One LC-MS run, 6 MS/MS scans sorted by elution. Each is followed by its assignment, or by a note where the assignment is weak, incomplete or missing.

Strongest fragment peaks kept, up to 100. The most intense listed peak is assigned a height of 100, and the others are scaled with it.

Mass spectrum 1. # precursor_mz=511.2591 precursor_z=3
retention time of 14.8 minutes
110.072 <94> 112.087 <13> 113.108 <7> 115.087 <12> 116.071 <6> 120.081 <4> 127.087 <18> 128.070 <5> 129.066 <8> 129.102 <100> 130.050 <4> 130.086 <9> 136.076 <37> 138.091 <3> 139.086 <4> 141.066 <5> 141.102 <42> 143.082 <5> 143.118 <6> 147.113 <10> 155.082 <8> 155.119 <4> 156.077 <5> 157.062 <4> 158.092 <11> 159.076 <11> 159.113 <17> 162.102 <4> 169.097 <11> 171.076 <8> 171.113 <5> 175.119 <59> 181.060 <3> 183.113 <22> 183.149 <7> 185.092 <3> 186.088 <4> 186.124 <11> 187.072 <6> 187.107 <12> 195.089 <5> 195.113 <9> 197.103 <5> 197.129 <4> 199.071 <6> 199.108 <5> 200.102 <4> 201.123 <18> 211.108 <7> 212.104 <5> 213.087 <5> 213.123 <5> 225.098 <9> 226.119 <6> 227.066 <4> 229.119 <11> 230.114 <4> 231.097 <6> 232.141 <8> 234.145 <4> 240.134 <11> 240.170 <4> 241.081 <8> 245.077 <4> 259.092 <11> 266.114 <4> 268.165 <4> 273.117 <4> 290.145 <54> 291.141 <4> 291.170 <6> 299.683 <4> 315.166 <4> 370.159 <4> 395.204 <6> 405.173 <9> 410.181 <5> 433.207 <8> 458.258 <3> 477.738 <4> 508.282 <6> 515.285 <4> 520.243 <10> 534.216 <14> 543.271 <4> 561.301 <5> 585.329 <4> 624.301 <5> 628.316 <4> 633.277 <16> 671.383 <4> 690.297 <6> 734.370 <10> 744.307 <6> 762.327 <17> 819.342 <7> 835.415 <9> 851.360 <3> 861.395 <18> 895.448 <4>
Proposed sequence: K[Carbamidomethyl]EEVKVEVEDDR
Match confidence: 35%
Next best: KEEVK[Carbamidomethyl]VEVEDDR 20%; KE[Carbamidomethyl]EVKVEVEDDR 10%; KEE[Carbamidomethyl]VKVEVEDDR 5%; another sequence or form 30%
Peak assignments (first sequence):
* 112.087 = immonium R-NH3
* 158.092 = y1-NH3
* 175.119 = y1
* 273.117 = y2-NH3
* 290.145 = y2
* 315.166 = b2
* 405.173 = y3
* 534.216 = y4
* 633.277 = y5
* 762.327 = y6
* 861.395 = y7

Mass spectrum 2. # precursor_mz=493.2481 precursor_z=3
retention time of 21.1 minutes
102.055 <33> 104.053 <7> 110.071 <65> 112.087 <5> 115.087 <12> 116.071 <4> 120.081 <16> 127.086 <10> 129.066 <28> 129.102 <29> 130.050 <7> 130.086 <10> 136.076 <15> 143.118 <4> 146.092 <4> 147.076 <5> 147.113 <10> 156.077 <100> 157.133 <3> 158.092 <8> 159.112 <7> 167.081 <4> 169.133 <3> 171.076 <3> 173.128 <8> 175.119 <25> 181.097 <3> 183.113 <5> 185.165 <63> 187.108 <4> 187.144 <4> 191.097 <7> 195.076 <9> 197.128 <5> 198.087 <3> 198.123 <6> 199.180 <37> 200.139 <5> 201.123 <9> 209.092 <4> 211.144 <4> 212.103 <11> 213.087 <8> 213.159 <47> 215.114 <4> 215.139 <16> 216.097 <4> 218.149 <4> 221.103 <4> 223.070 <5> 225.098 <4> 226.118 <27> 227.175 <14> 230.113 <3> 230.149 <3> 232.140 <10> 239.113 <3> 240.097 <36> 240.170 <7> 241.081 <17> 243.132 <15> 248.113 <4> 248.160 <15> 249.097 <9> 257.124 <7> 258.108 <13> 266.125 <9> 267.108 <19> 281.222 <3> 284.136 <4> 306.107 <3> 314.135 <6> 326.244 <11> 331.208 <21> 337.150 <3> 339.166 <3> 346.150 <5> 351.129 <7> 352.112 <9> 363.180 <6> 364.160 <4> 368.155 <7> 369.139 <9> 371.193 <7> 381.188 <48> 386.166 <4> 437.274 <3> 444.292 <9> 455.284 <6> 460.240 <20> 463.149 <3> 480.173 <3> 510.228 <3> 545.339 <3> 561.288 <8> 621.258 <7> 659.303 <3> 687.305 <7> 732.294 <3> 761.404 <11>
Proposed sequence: VLLEQQEQEPQH
Match confidence: 99%
Next best: none
Peptide ends: one end was not made by the enzyme
Order not fixed by the main ion series: V1-L2, Q5-Q8
Peak assignments:
* 102.055 = immonium E
* 110.071 = immonium H
* 156.077 = y1
* 185.165 = a2
* 191.097 = y3^2+
* 213.159 = b2
* 266.125 = y2-H2O
* 267.108 = y2-NH3
* 284.136 = y2
* 326.244 = b3
* 363.180 = y3-H2O
* 364.160 = y3-NH3
* 368.155 = internal EQQ-H2O
* 371.193 = internal LEQ
* 381.188 = y3
* 386.166 = internal EQQ
* 437.274 = b4-H2O
* 455.284 = b4
* 510.228 = y4
* 621.258 = y5-NH3

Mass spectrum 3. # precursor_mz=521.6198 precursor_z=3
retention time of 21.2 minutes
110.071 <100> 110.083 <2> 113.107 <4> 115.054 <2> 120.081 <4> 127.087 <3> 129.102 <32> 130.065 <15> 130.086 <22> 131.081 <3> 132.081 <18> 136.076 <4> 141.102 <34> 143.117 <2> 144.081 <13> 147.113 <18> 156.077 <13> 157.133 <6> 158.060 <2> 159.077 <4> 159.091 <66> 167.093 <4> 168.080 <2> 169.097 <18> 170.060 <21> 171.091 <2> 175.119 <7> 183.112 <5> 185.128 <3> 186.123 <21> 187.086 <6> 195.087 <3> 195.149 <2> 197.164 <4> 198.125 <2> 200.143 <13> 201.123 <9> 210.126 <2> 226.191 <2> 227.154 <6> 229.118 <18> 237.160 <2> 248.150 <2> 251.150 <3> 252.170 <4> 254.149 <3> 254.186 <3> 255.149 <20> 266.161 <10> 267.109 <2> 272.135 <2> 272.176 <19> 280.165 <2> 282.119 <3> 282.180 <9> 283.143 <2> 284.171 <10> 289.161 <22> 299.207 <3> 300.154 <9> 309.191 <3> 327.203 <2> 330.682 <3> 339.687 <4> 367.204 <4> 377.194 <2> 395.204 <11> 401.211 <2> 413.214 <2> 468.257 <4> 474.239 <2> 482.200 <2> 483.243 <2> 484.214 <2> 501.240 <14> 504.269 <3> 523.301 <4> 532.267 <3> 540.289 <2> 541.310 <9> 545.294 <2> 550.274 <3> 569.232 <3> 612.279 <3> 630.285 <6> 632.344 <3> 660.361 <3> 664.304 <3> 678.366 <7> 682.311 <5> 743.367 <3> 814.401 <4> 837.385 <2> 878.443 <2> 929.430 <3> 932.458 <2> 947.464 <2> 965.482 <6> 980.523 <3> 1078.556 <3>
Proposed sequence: WLK[Carbamidomethyl]LSAEHGSLHK
Match confidence: 90%
Next best: none
Order not fixed by the main ion series: W1-L2, A6-E7, S10-L11
Peak assignments:
* 110.071 = immonium H
* 129.102 = y1-H2O
* 130.086 = y1-NH3
* 147.113 = y1
* 159.091 = immonium W
* 266.161 = y2-H2O
* 272.176 = a2
* 282.119 = internal HGS
* 284.171 = y2
* 330.682 = y6-H2O^2+
* 339.687 = y6^2+
* 395.204 = y7-H2O^2+
* 468.257 = b3-NH3
* 474.239 = y9-H2O^2+
* 483.243 = y9^2+
* 523.301 = y5-H2O
* 540.289 = b9^2+
* 541.310 = y5
* 632.344 = y11^2+
* 660.361 = y6-H2O
* 678.366 = y6
* 878.443 = y8
* 947.464 = y9-H2O
* 965.482 = y9
* 1078.556 = y10

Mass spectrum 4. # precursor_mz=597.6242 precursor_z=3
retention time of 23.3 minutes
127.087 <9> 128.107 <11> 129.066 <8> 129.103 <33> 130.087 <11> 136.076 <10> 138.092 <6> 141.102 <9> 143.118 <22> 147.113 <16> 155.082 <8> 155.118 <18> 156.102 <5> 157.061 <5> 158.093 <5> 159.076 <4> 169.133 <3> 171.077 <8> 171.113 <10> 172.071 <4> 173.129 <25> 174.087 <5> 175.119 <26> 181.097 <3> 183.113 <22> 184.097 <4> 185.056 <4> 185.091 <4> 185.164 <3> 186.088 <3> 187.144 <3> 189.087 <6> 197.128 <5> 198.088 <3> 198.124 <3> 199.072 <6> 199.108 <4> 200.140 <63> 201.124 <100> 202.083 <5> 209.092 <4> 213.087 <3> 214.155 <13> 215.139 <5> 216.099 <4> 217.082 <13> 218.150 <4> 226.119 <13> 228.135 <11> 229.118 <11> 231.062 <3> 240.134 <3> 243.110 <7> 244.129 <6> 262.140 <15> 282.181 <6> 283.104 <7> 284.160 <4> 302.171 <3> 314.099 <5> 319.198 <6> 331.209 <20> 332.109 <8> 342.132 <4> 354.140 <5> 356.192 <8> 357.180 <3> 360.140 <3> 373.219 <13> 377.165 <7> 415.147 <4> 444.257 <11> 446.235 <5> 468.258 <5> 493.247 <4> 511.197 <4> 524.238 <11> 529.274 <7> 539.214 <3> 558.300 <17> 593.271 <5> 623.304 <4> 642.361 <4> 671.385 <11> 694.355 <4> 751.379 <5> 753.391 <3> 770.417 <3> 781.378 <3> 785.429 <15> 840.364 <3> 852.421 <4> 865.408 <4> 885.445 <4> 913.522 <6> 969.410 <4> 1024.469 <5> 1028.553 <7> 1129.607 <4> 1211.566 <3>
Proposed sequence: DLTDDTTDKNLNAPTR at M+1
Match confidence: 99%
Next best: none
Order not fixed by the main ion series: D1-L2, T3-T6, P14-T15
Peak assignments:
* 158.093 = y1-NH3
* 175.119 = y1
* 201.124 = a2
* 229.118 = b2
* 302.171 = a3
* 314.099 = internal TDD-H2O
* 332.109 = internal TDD
* 356.192 = y3-NH3
* 373.219 = y3
* 444.257 = y4
* 558.300 = y5
* 671.385 = y6
* 781.378 = y14^2+
* 785.429 = y7
* 913.522 = y8
* 1028.553 = y9
* 1129.607 = y10

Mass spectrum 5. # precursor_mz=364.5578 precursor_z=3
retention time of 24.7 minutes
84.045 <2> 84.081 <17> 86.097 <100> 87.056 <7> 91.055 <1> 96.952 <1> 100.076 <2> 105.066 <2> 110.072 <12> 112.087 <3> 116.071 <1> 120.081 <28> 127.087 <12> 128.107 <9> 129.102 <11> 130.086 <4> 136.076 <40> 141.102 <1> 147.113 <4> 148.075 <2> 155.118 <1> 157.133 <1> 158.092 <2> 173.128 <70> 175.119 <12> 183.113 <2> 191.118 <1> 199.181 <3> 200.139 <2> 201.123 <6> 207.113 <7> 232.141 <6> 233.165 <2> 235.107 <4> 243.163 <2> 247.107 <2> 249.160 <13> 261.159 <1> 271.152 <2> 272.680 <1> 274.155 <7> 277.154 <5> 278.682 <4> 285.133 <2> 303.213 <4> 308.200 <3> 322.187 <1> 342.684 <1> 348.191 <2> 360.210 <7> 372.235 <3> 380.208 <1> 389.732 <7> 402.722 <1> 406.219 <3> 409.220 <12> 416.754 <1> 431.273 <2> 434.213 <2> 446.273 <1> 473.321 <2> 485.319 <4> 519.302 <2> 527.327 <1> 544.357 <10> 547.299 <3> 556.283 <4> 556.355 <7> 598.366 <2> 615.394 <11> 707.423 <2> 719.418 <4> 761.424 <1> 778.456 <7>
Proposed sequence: TVIR[Methyl]FVTNK
Match confidence: 35%
Next best: another sequence or form 65%
Peak assignments:
* 84.081 = immonium K-NH3
* 86.097 = immonium L/I
* 87.056 = immonium N
* 120.081 = immonium F
* 129.102 = y1-H2O
* 130.086 = y1-NH3
* 147.113 = y1
* 173.128 = a2
* 183.113 = b2-H2O
* 201.123 = b2
* 348.191 = internal FVT
* 389.732 = y6^2+
* 431.273 = internal IR[Methyl]F
* 446.273 = y7^2+
* 761.424 = y6-NH3
* 778.456 = y6

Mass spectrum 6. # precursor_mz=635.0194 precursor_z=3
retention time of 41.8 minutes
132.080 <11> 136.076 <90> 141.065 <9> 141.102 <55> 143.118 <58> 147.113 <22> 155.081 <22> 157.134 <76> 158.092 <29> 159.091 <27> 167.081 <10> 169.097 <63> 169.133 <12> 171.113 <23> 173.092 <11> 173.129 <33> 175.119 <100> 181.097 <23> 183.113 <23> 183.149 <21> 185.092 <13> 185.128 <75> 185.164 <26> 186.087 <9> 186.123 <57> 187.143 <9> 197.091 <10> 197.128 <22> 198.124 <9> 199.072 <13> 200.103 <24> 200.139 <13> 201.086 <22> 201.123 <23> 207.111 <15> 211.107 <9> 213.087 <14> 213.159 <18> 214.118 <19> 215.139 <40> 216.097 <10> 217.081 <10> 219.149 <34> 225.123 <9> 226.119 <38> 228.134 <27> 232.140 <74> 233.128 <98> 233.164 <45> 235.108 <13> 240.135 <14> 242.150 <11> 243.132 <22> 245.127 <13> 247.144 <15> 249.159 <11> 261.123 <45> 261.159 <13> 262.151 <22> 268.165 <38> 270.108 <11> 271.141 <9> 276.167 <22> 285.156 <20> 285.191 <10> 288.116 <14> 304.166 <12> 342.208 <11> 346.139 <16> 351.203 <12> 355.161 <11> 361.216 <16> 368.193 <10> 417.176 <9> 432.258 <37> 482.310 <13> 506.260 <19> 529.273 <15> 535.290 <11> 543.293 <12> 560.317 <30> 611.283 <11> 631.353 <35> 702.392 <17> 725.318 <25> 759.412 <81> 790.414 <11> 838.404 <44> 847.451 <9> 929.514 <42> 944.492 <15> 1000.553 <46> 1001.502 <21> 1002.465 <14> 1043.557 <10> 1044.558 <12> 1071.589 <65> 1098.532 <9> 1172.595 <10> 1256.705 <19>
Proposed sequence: [Carbamidomethyl]-IAESFVKAAGIGAAQAVSR
Match confidence: 40%
Next best: IAESFVK[Carbamidomethyl]AAGIGAAQAVSR 30%; another sequence or form 30%
Peak assignments (first sequence):
* 143.118 = a1
* 158.092 = y1-NH3
* 171.113 = b1
* 175.119 = y1
* 200.103 = internal AAG
* 228.134 = internal GIG
* 242.150 = b2
* 245.127 = y2-NH3
* 262.151 = y2
* 271.141 = internal AAQ
* 361.216 = y3
* 432.258 = y4
* 543.293 = y5-NH3
* 560.317 = y5
* 631.353 = y6
* 702.392 = y7
* 759.412 = y8
* 929.514 = y10
* 1000.553 = y11
* 1071.589 = y12

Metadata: The protease here was trypsin. The technique used to fragment the peptides was HCD.